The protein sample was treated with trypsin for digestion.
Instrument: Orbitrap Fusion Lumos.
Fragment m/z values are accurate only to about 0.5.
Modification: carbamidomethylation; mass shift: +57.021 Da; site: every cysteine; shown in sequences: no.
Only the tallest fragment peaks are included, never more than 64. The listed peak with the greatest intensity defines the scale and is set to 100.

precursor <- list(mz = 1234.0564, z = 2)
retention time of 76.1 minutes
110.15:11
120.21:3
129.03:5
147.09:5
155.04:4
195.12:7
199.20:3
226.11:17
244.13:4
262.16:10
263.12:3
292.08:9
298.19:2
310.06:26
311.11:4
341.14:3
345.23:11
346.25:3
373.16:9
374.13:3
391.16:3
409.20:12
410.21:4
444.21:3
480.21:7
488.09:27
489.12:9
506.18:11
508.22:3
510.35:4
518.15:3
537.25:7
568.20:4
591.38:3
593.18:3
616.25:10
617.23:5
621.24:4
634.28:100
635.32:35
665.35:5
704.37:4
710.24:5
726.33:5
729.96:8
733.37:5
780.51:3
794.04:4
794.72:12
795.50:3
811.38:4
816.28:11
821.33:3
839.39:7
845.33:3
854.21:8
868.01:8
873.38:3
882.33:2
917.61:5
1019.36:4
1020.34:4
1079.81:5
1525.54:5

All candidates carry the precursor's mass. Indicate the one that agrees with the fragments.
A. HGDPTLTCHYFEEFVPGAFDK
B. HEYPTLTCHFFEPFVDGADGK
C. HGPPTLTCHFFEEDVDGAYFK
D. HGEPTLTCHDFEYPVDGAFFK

It is A, HGDPTLTCHYFEEFVPGAFDK.

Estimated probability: 0.99
Assignments:
| m/z | ion |
|---|---|
| 634.28 | y(6)+ |
| 635.32 | y(6)+ 13C |
| 310.06 | b(3)+ |
| 794.72 | b(13)++ |
| 409.20 | y(3)+ |
| 616.25 | y(6)-H2O+ |
| 262.16 | y(2)+ |
| 292.08 | b(3)-H2O+ |
| 195.12 | b(2)+ |
| 537.25 | y(5)+ |
| 147.09 | y(1)+ |
| 129.03 | y(1)-H2O+ |
| 733.37 | y(7)+ |
| 1019.36 | b(9)+ |
| 410.21 | y(3)+ 13C |
| 621.24 | b(6)+ |
| 704.37 | b(7)-H2O+ |
| 1020.34 | b(9)+ 13C |
| 244.13 | y(2)-H2O+ |
| 391.16 | y(3)-H2O+ |
| 508.22 | b(5)+ |
| 873.38 | y(14)++ |
| 120.21 | imm F |
| 882.33 | b(8)+ |